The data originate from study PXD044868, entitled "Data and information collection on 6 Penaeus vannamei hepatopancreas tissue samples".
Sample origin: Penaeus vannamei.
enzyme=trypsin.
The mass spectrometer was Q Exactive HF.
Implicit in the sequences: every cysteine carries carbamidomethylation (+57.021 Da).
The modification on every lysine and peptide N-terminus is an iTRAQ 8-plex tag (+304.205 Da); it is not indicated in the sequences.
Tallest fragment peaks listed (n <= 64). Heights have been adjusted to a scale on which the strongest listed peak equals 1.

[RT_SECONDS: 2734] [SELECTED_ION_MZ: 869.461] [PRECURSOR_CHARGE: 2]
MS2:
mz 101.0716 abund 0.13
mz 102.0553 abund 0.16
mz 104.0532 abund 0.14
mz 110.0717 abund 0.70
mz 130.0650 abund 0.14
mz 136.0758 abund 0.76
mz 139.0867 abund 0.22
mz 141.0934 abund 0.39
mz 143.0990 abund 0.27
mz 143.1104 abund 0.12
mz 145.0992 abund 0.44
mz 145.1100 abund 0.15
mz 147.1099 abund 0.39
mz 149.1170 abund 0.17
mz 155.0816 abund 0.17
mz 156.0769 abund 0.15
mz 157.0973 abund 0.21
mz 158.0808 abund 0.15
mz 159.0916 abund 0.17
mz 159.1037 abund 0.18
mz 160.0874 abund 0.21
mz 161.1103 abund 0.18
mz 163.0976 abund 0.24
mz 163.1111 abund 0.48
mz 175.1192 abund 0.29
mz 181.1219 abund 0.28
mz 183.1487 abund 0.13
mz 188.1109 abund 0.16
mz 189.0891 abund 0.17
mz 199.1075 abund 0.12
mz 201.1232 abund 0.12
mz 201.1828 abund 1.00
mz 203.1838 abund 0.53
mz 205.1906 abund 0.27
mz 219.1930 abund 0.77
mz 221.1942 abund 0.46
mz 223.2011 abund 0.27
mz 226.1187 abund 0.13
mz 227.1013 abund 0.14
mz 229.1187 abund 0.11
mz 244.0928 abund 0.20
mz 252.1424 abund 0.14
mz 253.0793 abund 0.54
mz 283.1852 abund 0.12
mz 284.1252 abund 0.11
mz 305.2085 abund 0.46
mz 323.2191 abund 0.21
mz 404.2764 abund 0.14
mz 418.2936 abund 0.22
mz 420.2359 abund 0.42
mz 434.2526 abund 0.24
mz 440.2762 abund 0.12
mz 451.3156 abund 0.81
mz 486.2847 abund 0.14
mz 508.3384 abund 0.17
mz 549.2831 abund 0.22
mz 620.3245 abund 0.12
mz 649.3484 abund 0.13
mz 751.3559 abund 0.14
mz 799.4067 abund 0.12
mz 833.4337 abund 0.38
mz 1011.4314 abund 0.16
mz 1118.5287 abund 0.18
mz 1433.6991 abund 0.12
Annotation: 102.0553 (immonium E), 104.0532 (immonium M), 136.0758 (immonium Y), 305.2085 (intact tag), 420.2359 (y4-NH3++), 434.2526 (b1+), 451.3156 (y1+), 549.2831 (b2+), 620.3245 (b3+), 751.3559 (b4+), 1011.4314 (b6+)
Call: EDAMMEYLK
Probability: 90%
Not ruled out: n/a
Theoretical neutral mass: 1736.8939 Da
Explained intensity: 21%
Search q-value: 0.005